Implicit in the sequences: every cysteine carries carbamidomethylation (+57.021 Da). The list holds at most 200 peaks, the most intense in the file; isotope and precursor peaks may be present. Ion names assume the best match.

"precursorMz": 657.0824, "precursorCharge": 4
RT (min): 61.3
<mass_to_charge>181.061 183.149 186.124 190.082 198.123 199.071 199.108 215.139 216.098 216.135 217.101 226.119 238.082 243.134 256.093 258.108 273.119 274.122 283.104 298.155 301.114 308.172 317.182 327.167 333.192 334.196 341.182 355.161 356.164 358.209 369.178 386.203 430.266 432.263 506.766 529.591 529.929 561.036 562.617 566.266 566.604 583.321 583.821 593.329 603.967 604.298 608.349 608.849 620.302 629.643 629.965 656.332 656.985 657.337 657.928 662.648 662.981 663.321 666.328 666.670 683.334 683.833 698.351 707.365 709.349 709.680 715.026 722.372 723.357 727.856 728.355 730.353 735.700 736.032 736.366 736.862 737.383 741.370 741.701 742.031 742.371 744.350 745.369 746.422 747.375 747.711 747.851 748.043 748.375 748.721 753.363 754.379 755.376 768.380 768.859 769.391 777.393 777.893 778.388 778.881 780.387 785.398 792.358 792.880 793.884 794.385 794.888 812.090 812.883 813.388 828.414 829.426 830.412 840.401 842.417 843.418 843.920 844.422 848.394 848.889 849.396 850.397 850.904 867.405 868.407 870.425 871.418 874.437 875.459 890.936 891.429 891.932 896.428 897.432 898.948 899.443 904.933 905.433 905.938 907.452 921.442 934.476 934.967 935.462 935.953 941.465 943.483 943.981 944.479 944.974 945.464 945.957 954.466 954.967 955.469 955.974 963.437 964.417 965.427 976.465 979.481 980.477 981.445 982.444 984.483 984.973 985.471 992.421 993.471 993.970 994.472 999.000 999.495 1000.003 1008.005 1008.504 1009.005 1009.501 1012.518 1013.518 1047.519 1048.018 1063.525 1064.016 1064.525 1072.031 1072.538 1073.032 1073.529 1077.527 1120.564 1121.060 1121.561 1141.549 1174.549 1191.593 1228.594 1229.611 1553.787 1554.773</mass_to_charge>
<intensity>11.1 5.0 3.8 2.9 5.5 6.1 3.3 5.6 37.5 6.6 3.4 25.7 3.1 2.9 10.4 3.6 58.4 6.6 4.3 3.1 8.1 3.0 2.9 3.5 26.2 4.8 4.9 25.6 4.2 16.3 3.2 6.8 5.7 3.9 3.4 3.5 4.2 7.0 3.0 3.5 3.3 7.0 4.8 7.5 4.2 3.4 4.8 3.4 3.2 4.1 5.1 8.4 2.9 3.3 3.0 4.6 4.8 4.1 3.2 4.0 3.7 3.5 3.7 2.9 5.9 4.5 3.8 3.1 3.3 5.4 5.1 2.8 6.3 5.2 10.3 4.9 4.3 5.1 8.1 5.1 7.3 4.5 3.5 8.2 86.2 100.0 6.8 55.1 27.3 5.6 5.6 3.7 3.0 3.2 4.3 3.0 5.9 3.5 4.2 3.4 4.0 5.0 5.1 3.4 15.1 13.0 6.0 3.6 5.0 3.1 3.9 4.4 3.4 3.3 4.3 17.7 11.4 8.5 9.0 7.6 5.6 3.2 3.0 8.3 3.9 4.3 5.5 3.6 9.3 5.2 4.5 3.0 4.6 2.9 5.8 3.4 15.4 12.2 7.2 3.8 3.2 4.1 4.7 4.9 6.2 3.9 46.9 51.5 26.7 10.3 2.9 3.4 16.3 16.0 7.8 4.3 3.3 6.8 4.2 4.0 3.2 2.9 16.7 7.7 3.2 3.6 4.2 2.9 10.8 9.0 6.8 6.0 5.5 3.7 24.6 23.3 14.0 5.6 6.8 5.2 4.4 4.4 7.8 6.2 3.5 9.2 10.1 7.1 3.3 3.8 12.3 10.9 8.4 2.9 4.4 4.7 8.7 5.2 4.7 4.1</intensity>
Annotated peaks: [(198.123, "int PQ-CO"), (199.071, "b2-NH3"), (216.098, "b2"), (217.101, "b2 iso1"), (226.119, "int PQ"), (256.093, "b3-NH3"), (258.108, "int QE"), (273.119, "b3"), (274.122, "b3 iso1"), (333.192, "y2"), (334.196, "y2 iso1"), (355.161, "int PQE"), (356.164, "int PQE iso1"), (358.209, "a4"), (369.178, "b4-NH3"), (386.203, "b4"), (432.263, "y3"), (506.766, "y8++"), (715.026, "y18+++"), (746.422, "y6"), (747.375, "y19+++"), (747.711, "y19+++ iso1"), (748.043, "y19+++ iso2"), (748.375, "y19+++ iso3"), (867.405, "b16-NH3++"), (875.459, "y7"), (934.476, "y16-H2O++"), (934.967, "y16-NH3++"), (935.462, "y16-NH3++ iso1"), (943.483, "y16++"), (943.981, "y16++ iso1"), (944.479, "y16++ iso2"), (944.974, "y16++ iso3"), (999.000, "y17-H2O++"), (999.495, "y17-H2O++ iso1"), (1000.003, "y17-H2O++ iso2"), (1008.005, "y17++"), (1008.504, "y17++ iso1"), (1009.005, "y17++ iso2"), (1009.501, "y17++ iso3"), (1012.518, "y8"), (1013.518, "y8 iso1"), (1063.525, "y18-NH3++"), (1072.031, "y18++"), (1072.538, "y18++ iso1"), (1073.032, "y18++ iso2"), (1073.529, "y18++ iso3"), (1120.564, "y19++"), (1121.060, "y19++ iso1"), (1121.561, "y19++ iso2"), (1228.594, "y10")]
Potential peptides:
* SQGLPQEPSFRGISEHESNLVWK: 99%
PTMs: none
Formula: C116H177N33O37
Calculated mass: 2624.2983 Da
Bond coverage: 12 of 22
Source protein: Zinc finger protein 397 (ZNF397, Q8NF99)
Taxon: Homo sapiens
Observed mass: 2624.300 Da

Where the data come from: In terms of species, the sample is from Homo sapiens. Sample conditions: strain: U2OS; treatment: hydroxyurea; time: 24 h; extract: His10-SUMO-2 conjugate purification (denaturing). Digestion protease: trypsin. Fragment ions were generated by HCD.